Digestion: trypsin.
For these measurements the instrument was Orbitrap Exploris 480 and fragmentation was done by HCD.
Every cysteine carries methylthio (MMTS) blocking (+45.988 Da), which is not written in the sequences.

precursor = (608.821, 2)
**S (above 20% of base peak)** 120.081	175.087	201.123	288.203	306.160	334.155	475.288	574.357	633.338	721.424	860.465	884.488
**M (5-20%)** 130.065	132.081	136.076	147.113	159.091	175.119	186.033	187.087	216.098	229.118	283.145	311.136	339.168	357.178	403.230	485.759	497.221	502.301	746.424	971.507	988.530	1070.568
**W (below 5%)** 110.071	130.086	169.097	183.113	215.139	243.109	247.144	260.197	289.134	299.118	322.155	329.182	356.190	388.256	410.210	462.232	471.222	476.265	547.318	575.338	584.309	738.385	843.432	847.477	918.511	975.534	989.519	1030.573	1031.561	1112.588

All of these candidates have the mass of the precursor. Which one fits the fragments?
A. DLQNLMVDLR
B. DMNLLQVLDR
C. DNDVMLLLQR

Choice A (DLQNLMVDLR).

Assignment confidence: confident, 99%
Fragment annotation: 201.123 a2; 633.338 y5; 860.465 y7; 288.203 y2; 746.424 y6; 988.530 y8; 502.301 y4; 229.118 b2; 403.230 y3; 485.759 y8-H2O^2; 971.507 y8-NH3; 175.119 y1; 339.168 b3-H2O; 357.178 b3; 471.222 b4; 584.309 b5; 843.432 y7-NH3; 329.182 a3
Likely also present: FWYFVSQLK (2+), giving 147.113 y1; 260.197 y2; 334.155 b2; 388.256 y3; 475.288 y4; 497.221 b3; 574.357 y5; 721.424 y6; 884.488 y7; 1070.568 y8